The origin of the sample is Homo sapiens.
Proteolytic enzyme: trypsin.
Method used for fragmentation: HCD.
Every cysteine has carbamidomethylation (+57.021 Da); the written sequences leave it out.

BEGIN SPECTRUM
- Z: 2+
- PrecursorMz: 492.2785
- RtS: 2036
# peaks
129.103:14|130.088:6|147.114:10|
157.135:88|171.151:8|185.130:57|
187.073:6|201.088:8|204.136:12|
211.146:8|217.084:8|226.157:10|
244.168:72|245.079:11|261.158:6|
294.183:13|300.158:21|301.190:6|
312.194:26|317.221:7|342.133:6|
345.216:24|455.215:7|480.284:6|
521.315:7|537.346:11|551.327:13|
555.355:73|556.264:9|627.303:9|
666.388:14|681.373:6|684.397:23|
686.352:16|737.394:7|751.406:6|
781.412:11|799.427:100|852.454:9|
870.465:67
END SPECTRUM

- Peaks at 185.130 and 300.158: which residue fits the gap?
  Observed difference: 115.028. Matching residue: aspartate (D). Residue mass: 115.027.

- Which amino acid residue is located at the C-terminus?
  The residue is lysine (K).

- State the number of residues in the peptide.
  It has 9 residues.

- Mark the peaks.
  y1 +K = 147.114; y2 +P = 244.168; y3 +T = 345.216; y5 +PL = 555.355; y6 +Q(+0.98) = 684.397; y7 +D = 799.427; y8 +A = 870.465; b2 +LA = 185.130; b3 +D = 300.158; y1-H2O = 129.103; y1-NH3 = 130.088; y2-H2O = 226.157; y5-H2O = 537.346; y6-H2O = 666.388; y7-H2O = 781.412; y8-H2O = 852.454; a2 = 157.135; internal AD = 187.073; internal PL = 211.146; internal DQ(+0.98)-CO = 217.084; internal DQ(+0.98) = 245.079; internal PLT-H2O = 294.183; internal PLT = 312.194; internal DQ(+0.98)P = 342.133; internal DQ(+0.98)PL = 455.215

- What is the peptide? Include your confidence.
  LADQ(+0.98)PLTPK (99%)

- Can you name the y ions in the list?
  y1, y2, y3, y5, y6, y7 and y8.

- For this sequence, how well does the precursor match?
  The theoretical value, m/z 492.2740, yields a relative error of +9.1 ppm.

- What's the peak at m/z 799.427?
  Peak m/z 799.427 -> y7: the last 7 residues (DQPLTPK), charge 1+.